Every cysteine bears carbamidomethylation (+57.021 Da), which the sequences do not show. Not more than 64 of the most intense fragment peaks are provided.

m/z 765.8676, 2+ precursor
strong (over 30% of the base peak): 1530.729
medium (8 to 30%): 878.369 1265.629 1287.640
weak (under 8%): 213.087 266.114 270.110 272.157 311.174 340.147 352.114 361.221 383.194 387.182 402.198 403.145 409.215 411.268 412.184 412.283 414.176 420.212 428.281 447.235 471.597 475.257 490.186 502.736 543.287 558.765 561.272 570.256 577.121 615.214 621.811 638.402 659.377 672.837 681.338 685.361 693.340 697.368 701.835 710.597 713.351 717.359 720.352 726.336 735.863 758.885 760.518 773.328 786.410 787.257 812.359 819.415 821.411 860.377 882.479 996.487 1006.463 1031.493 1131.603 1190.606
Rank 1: AGDPAIKDIDDDSAK
Confidence in the match: 99%
Alternative assignments: -
PTMs: none
Molecular formula: C63H103N17O27
Theoretical neutral mass: 1529.7209 Da
Bonds covered: 8 of 14
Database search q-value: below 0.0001
Protein: Beta-lactamase family protein (CCNA_01639, A0A0H3C9X4)
Protein positions: 411-425
Organism: Caulobacter vibrioides
Measured neutral mass: 1529.721 Da
Order taken from the database: A1-G2, D8-D10, D12-K15
Peak annotations: 402.198 is y(4)-H2O, 412.184 is b(5), 420.212 is y(4), 701.835 is y(13)++, 860.377 is y(8)-H2O, 878.369 is y(8), 996.487 is b(10), 1006.463 is y(9), 1190.606 is y(11), 1287.640 is y(12), 1530.729 is precursor

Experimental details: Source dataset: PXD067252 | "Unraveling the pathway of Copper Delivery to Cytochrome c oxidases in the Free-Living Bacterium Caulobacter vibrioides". Sample source (organism): Caulobacter vibrioides NA1000. The sample: strain: NA1000; material: whole cells. The digestion used trypsin. Spectra from timsTOF Pro.